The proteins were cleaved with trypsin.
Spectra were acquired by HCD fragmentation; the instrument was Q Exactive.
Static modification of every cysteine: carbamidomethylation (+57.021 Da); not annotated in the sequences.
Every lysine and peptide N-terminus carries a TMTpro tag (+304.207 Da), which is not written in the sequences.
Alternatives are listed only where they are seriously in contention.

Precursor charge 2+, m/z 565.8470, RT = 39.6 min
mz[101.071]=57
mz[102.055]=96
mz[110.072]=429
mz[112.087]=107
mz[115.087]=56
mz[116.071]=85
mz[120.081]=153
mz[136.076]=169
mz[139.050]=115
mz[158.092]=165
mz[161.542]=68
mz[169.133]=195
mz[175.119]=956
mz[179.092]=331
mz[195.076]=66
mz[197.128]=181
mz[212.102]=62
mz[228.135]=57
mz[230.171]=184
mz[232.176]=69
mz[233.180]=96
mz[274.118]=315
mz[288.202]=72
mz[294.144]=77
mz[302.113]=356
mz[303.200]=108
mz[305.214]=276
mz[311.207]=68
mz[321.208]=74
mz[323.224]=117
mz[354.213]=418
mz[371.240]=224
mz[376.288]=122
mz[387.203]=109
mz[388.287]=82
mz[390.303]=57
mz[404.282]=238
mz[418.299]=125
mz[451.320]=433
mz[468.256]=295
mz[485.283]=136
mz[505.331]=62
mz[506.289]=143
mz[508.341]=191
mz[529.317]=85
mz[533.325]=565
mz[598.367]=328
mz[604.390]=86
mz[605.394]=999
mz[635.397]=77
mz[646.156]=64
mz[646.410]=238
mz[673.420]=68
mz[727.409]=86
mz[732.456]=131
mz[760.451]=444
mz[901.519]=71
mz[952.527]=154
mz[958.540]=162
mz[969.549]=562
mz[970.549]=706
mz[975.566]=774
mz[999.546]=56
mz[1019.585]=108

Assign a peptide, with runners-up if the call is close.
VEINPVR - 98%

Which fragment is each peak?
175.119 -> y1 +R | 371.240 -> y3 +PV | 485.283 -> y4 +N | 598.367 -> y5 +I | 727.409 -> y6 +E | 404.282 -> b1 +V | 533.325 -> b2 +E | 646.410 -> b3 +I | 760.451 -> b4 +N | 158.092 -> y1-NH3 | 354.213 -> y3-NH3 | 468.256 -> y4-NH3 | 376.288 -> a1 | 505.331 -> a2 | 732.456 -> a4 | 102.055 -> imm(E) | 112.087 -> imm(R-NH3) | 305.214 -> cleaved tag

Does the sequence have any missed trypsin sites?
None present.